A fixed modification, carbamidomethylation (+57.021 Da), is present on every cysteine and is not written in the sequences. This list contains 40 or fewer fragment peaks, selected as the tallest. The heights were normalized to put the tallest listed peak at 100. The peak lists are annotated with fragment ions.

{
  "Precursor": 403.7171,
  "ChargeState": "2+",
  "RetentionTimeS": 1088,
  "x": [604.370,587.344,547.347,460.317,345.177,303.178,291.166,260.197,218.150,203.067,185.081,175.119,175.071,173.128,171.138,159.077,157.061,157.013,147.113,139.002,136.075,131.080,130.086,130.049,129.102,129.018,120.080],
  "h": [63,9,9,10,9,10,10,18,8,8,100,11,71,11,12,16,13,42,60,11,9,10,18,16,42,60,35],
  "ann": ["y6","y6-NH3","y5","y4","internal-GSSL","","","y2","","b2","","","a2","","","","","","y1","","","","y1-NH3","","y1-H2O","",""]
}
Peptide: DSGSSLIK [0.99]
Modified residues: none
Chemical formula: C33H59N9O14
Monoisotopic mass: 805.4181 Da
Precursor mass error: +1.9 ppm
Cleavages seen: 5 of 7
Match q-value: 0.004

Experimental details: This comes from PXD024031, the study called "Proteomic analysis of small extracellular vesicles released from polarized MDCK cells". The analysed material came from Canis lupus familiaris. The sample: strain: MDCK; material: small extracellular vesicles (100,000 g pellet) from conditioned medium; medium: culture medium without fetal bovine serum. Digestion enzyme: trypsin. Acquisition was done on Q Exactive.